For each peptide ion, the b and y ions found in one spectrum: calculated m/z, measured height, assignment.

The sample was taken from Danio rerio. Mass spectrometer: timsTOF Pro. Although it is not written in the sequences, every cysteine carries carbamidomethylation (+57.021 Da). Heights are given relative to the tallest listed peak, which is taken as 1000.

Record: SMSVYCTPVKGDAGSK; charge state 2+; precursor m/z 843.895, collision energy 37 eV
219.080: 459 b2
234.145: 275 y2
291.166: 275 y3
306.112: 1000 b3
362.203: 755 y4
405.180: 398 b4
477.230: 561 y5
534.252: 1000 y6
568.244: 377 b5
662.347: 337 y7
728.274: 194 b6
761.415: 337 y8
829.322: 153 b7
858.468: 877 y9
959.516: 377 y10
1025.443: 184 b9
1119.546: 92 y11
1153.538: 92 b10
1282.610: 439 y12
1325.586: 112 b12

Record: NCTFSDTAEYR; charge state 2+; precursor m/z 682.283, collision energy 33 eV
275.081: 416 b2
338.182: 222 y2
376.129: 151 b3
467.225: 200 y3
523.197: 124 b4
538.262: 368 y4
610.229: 54 b5
639.310: 567 y5
725.256: 49 b6
754.337: 627 y6
841.369: 1000 y7
988.437: 373 y8
1026.383: 130 b9
1089.485: 406 y9

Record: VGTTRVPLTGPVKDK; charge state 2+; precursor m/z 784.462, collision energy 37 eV
262.140: 518 y2
390.235: 106 y3
489.303: 506 y4
515.294: 529 b5
586.356: 447 y5
614.362: 565 b6
643.377: 388 y6
711.415: 1000 b7
744.425: 741 y7
824.499: 282 b8
925.547: 376 b9
954.562: 282 y9
982.568: 471 b10
1053.630: 282 y10
1178.689: 318 b12

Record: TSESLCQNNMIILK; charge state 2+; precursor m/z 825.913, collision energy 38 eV
260.197: 605 y2
318.130: 477 b3
373.281: 1000 y3
405.162: 679 b4
486.365: 734 y4
518.246: 440 b5
617.405: 468 y5
678.276: 101 b6
731.448: 92 y6
806.335: 431 b7
845.491: 661 y7
920.378: 339 b8
973.550: 569 y8
1133.581: 707 y9
1165.461: 293 b10
1246.665: 239 y10
1278.545: 321 b11
1333.697: 183 y11
1391.629: 92 b12
1504.713: 83 b13

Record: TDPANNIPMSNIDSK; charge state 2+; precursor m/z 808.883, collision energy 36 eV
234.145: 579 y2
349.172: 807 y3
385.172: 421 b4
462.256: 404 y4
499.215: 982 b5
576.299: 333 y5
613.258: 421 b6
663.331: 1000 y6
726.342: 386 b7
794.371: 193 y7
891.424: 667 y8
1004.508: 649 y9
1118.551: 158 y10
1232.594: 386 y11

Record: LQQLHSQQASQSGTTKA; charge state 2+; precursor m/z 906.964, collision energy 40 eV
218.150: 685 y2
242.150: 833 b2
370.208: 593 b3
420.245: 167 y4
477.267: 463 y5
483.293: 741 b4
564.299: 722 y6
620.352: 741 b5
692.357: 1000 y7
707.383: 926 b6
779.389: 722 y8
835.442: 185 b7
850.427: 333 y9
1106.544: 426 y11
1330.635: 593 y13

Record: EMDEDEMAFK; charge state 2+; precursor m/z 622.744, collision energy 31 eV
261.090: 206 b2
294.181: 1000 y2
365.218: 948 y3
376.117: 516 b3
496.259: 649 y4
505.160: 268 b4
620.187: 309 b5
625.301: 598 y5
740.328: 598 y6
749.229: 371 b6
869.371: 371 y7
880.270: 433 b7
984.398: 299 y8
1098.375: 402 b9
1115.438: 278 y9

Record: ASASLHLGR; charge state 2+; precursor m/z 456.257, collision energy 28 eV
230.114: 35 b3
232.140: 43 y2
317.146: 62 b4
345.224: 541 y3
430.230: 26 b5
482.283: 1000 y4
567.289: 91 b6
595.367: 472 y5
680.373: 35 b7
682.399: 738 y6
737.394: 9 b8
753.437: 369 y7
840.469: 84 y8

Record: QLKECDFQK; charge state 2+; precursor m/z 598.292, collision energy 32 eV
242.150: 437 b2
275.171: 241 y2
422.240: 1000 y3
499.287: 103 b4
537.267: 230 y4
697.297: 391 y5
774.345: 253 b6
826.340: 586 y6
921.413: 103 b7
954.435: 621 y7
1049.472: 103 b8
1067.519: 218 y8

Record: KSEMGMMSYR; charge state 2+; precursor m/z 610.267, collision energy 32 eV
216.134: 156 b2
338.182: 141 y2
345.177: 91 b3
425.214: 243 y3
476.217: 300 b4
533.239: 281 b5
556.255: 293 y4
664.279: 160 b6
687.295: 110 y5
744.317: 1000 y6
795.320: 163 b7
875.357: 194 y7
882.352: 152 b8
1004.400: 388 y8
1091.432: 620 y9

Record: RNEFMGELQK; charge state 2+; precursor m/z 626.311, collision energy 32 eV
275.171: 352 y2
388.255: 642 y3
400.194: 483 b3
517.298: 199 y4
547.262: 290 b4
574.320: 165 y5
678.303: 460 b5
705.360: 216 y6
735.324: 835 b6
852.428: 108 y7
864.367: 1000 b7
977.451: 312 b8
1105.510: 375 b9